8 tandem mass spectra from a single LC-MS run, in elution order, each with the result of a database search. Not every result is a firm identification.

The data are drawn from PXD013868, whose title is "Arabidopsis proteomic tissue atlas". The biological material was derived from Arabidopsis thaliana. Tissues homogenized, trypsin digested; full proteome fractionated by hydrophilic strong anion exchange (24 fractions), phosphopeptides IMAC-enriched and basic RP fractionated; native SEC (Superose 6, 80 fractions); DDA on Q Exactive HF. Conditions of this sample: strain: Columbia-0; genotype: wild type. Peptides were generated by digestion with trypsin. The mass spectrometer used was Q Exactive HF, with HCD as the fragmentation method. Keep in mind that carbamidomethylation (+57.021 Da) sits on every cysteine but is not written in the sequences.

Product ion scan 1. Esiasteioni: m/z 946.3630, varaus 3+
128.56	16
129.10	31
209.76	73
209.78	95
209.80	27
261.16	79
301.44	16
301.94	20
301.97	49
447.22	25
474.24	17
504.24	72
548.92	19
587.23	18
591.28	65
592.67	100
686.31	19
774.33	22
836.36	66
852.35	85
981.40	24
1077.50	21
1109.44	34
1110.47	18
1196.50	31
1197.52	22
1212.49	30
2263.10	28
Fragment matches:
- y1-18, 129.10
- y3, 261.16
- y5, 447.22
- y6, 504.24
- y7, 591.28
- b8, 774.33
- y10, 836.36
- y13, 1109.44
- y14, 1196.50
Candidates:
  GGKSEGEEGM[Oxidation]SSGDEGMSGSEGGMSGGEGGK (confidence 35%)
  GGKSEGEEGMSSGDEGM[Oxidation]SGSEGGMSGGEGGK (confidence 30%)
  GGKSEGEEGMSSGDEGMSGSEGGM[Oxidation]SGGEGGK (confidence 25%)
Localization is not certain.

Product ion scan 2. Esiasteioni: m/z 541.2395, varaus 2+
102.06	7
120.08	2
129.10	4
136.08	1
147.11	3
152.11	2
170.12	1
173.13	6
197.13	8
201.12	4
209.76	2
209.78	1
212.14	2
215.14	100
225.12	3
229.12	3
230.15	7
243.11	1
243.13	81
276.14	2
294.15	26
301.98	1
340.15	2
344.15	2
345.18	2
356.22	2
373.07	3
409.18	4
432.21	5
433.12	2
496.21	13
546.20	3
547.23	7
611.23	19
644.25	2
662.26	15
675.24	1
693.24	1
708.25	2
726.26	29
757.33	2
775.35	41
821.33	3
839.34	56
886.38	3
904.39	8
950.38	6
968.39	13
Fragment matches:
- E immonium, 102.06
- y1-18, 129.10
- y1, 147.11
- int LD-28, 201.12
- a2, 215.14
- b2-18, 225.12
- int LD, 229.12
- y2-64, 230.15
- b2, 243.13
- y2-18, 276.14
- y2, 294.15
- int LDD, 344.15
- y3-64, 345.18
- b3, 356.22
- y3, 409.18
- y4-64, 432.21
- int DDSD, 433.12
- y4, 496.21
- y5-64, 547.23
- y5, 611.23
- y6-64, 662.26
- y6-18, 708.25
- y6, 726.26
- y7-64, 775.35
- y7-18, 821.33
- y7, 839.34
- y8-64, 904.39
- y8-18, 950.38
- y8, 968.39
Candidates:
  LELDDSDM[Oxidation]K (confidence 99%)
Modified residues: oxidation on M8; Error: -0.1 ppm

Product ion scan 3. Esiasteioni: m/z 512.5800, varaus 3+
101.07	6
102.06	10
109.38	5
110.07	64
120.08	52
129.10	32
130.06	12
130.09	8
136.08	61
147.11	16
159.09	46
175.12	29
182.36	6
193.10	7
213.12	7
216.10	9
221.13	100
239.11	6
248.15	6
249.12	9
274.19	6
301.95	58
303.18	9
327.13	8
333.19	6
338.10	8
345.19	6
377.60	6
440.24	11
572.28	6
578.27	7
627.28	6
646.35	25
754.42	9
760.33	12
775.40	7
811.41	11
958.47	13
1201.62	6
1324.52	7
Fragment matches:
- Q immonium, 101.07
- E immonium, 102.06
- H immonium, 110.07
- F immonium, 120.08
- y1, 175.12
- int SQ, 216.10
- a2, 221.13
- b2, 249.12
- y2, 303.18
- y3, 440.24
- y9-18^2+, 578.27
- y6, 811.41
- y7, 958.47
Candidates:
  TFNSQFEELHQR (confidence 99%)
Modified residues: none; Error: +1.1 ppm

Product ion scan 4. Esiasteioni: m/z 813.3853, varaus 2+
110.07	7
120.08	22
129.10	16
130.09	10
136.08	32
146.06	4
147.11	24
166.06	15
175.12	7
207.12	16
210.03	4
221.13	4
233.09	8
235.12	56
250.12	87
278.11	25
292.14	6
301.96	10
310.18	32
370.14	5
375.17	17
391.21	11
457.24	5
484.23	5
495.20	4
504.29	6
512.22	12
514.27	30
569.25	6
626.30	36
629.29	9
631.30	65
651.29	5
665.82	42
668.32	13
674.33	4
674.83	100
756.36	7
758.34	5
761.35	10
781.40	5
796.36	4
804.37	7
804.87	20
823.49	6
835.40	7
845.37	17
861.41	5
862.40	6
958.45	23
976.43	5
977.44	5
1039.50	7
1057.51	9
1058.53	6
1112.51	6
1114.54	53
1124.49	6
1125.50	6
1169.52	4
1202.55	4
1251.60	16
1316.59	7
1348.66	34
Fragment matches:
- H immonium, 110.07
- F immonium, 120.08
- y1-18, 129.10
- y1-17, 130.09
- Y immonium, 136.08
- y1, 147.11
- int PH-28, 207.12
- int PH, 235.12
- a2, 250.12
- b2, 278.11
- y2, 310.18
- b3, 375.17
- int PHGV, 391.21
- y3, 457.24
- a4, 484.23
- b4-17, 495.20
- int PHGVL, 504.29
- b4, 512.22
- y4, 514.27
- b5, 569.25
- y11^2+, 626.30
- y5, 629.29
- b6-17, 651.29
- y12-18^2+, 665.82
- b6, 668.32
- y12^2+, 674.83
- y13^2+, 756.36
- y6, 758.34
- b7, 781.40
- p-18^2+, 804.37
- p-17^2+, 804.87
- y7, 845.37
- y8, 958.45
- y9, 1057.51
- b10, 1112.51
- y10, 1114.54
- b11, 1169.52
- y11, 1251.60
- b12, 1316.59
- y12, 1348.66
Candidates:
  NYPHGVLSEDGFYK (confidence 99%)
Modified residues: none; Error: +2.4 ppm

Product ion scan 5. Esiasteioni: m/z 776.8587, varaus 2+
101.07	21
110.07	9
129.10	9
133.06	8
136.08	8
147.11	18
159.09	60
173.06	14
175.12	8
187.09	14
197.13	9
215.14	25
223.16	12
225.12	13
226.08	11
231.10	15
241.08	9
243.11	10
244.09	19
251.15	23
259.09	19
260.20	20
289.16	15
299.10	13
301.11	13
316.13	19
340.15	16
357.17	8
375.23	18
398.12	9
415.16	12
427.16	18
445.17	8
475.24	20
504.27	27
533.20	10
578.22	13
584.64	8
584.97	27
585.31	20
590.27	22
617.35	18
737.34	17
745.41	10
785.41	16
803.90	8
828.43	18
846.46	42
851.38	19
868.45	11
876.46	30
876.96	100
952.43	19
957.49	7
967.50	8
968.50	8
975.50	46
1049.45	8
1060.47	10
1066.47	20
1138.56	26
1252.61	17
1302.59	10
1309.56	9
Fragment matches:
- Q immonium, 101.07
- y1-18, 129.10
- Y immonium, 136.08
- y1, 147.11
- b2, 173.06
- y2, 260.20
- b3, 301.11
- y3, 375.23
- b4, 415.16
- y4, 504.27
- b5, 578.22
- y5, 617.35
- y6, 745.41
- y7, 846.46
- y8-18, 957.49
- y8, 975.50
- b9, 1049.45
- y9, 1138.56
- y10, 1252.61
Candidates:
  GDQNYETQIEDLK (confidence 99%)
Modified residues: none; Error: -1.6 ppm

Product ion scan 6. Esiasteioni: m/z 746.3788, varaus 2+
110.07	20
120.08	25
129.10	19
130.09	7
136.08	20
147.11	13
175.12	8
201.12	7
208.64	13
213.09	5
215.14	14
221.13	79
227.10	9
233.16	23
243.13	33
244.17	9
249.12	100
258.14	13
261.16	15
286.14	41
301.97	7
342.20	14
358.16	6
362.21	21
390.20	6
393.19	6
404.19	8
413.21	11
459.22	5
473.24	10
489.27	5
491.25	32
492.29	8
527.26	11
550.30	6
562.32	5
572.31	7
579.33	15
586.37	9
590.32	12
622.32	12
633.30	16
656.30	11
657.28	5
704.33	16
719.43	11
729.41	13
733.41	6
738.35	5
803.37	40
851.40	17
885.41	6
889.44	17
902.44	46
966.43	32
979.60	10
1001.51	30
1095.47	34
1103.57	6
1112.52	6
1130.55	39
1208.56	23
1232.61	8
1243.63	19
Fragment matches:
- H immonium, 110.07
- F immonium, 120.08
- y1-18, 129.10
- y1-17, 130.09
- y1, 147.11
- int IE-28, 215.14
- a2, 221.13
- int FI-28, 233.16
- int IE, 243.13
- b2, 249.12
- y2-18, 258.14
- int FI, 261.16
- int IEV, 342.20
- b3, 362.21
- int FIE, 390.20
- y6-18^2+, 393.19
- y3, 413.21
- b4-18, 473.24
- int FIEV, 489.27
- b4, 491.25
- y4, 527.26
- a5, 562.32
- b5-18, 572.31
- b5, 590.32
- y10^2+, 622.32
- y5, 656.30
- y6, 803.37
- y7-17, 885.41
- y7, 902.44
- y8, 1001.51
- y9, 1130.55
- y10, 1243.63
Candidates:
  TFIEVVFENHEK (confidence 99%)
Modified residues: none; Error: +1.7 ppm
Further peaks fit a co-eluting peptide: DGILEDFATQGGDR (2+), giving y1 175.12, b3 286.14, y4 404.19, y6 633.30, y7 704.33, y8 851.40, y9 966.43, y10 1095.47, y11 1208.56

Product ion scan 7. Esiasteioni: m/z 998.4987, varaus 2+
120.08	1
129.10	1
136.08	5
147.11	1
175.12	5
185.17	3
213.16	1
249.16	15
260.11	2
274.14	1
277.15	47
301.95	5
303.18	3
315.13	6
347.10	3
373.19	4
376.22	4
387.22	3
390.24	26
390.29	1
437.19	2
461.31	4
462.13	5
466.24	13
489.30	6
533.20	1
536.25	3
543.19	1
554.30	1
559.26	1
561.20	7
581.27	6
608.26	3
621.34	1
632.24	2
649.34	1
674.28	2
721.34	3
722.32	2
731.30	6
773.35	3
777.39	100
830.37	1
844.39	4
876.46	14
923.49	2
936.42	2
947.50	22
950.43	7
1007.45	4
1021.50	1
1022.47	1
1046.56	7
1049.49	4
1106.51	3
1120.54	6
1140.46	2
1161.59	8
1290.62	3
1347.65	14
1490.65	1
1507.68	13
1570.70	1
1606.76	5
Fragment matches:
- Y immonium, 136.08
- y1, 175.12
- int IV-28, 185.17
- int IV, 213.16
- a2, 249.16
- int VC, 260.11
- b2, 277.15
- y2, 303.18
- int CGE, 347.10
- int IVC, 373.19
- int YIV, 376.22
- b3, 390.24
- a4, 461.31
- int CGED, 462.13
- y3, 466.24
- b4, 489.30
- int YIVC, 536.25
- y4, 581.27
- a5, 621.34
- b5, 649.34
- y6, 777.39
- y7, 876.46
- y8, 947.50
- b8, 950.43
- a9, 1021.50
- y9, 1046.56
- b9, 1049.49
- b10, 1120.54
- y10, 1161.59
- y11, 1290.62
- y12, 1347.65
- y13-17, 1490.65
- y13, 1507.68
- y14, 1606.76
Candidates:
  IYIVCGEDVAVPVDYQR (confidence 99%)
Modified residues: only the fixed ones; Error: +2.8 ppm

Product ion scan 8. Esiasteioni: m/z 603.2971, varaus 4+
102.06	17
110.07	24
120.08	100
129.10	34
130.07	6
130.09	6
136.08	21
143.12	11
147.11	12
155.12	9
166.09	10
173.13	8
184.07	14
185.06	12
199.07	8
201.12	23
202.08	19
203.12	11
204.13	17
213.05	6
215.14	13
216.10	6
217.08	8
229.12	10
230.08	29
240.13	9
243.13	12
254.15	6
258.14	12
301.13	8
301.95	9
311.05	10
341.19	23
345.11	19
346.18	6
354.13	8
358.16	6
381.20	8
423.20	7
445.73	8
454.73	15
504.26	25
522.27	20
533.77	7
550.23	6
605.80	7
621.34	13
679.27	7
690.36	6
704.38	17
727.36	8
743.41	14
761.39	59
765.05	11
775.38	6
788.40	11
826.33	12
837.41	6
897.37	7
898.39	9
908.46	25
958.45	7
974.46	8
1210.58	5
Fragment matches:
- E immonium, 102.06
- H immonium, 110.07
- F immonium, 120.08
- y1-18, 129.10
- y1-17, 130.09
- Y immonium, 136.08
- y1, 147.11
- int TV-28, 173.13
- int TV, 201.12
- a2, 202.08
- y2, 204.13
- b2-17, 213.05
- int LE-28, 215.14
- int DL, 229.12
- b2, 230.08
- int KE-18, 240.13
- int LE, 243.13
- int KE, 258.14
- int YH, 301.13
- y3, 341.19
- b3, 345.11
- int DLE, 358.16
- y7^2+, 381.20
- y8-18^2+, 445.73
- y8^2+, 454.73
- y4, 504.26
- y10^2+, 533.77
- y12^2+, 605.80
- y6, 704.38
- y20^3+, 727.36
- y7, 761.39
- y8, 908.46
- y12, 1210.58
Candidates:
  NDDLEELKELGSGTFGTVYHGK as its M+1 isotope (confidence 90%)
Modified residues: none
Further peaks fit a co-eluting peptide: HDVAVVSEAAFENCEK (3+), giving b4 423.20, b5 522.27, y4 550.23, b6 621.34, y5 679.27, b8 837.41, y7 897.37